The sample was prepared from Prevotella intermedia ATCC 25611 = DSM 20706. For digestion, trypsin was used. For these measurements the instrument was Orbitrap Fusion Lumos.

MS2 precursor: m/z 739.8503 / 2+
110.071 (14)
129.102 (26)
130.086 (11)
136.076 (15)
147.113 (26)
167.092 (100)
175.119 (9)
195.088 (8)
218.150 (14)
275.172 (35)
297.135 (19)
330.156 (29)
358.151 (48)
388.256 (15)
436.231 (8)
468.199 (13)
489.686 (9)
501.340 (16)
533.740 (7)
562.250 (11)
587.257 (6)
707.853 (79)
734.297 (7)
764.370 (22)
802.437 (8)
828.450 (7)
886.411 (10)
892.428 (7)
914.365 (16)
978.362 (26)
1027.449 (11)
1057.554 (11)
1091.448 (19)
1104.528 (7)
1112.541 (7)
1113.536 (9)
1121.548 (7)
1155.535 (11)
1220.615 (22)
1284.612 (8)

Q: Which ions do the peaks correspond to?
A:
y1: 147.113
y2: 218.150
y3: 275.172
y4: 388.256
y5: 501.340
y10: 1121.548
y11: 1284.612
b2: 358.151
b4: 587.257
b5: 734.297
b7: 978.362
b7(2+): 489.686
b8: 1091.448
y1-H2O: 129.102
y1-NH3: 130.086
y8-CH4SO: 828.450
y10-CH4SO: 1057.554
y10-NH3: 1104.528
y11-CH4SO: 1220.615
b3-H2O: 468.199
b7-CH4SO: 914.365
b8-CH4SO: 1027.449
a1: 167.092
a2: 330.156
p-CH4SO(2+): 707.853
H immonium: 110.071
Y immonium: 136.076

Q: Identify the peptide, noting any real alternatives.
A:
- H[+57.0215]YQTM[+15.9949]EDLLGAK [0.85]
- [+57.0215]-HYQTM[+15.9949]EDLLGAK [0.05]
The doubt is over which residue is modified.

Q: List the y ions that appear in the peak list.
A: y1, y2, y3, y4, y5, y10 and y11.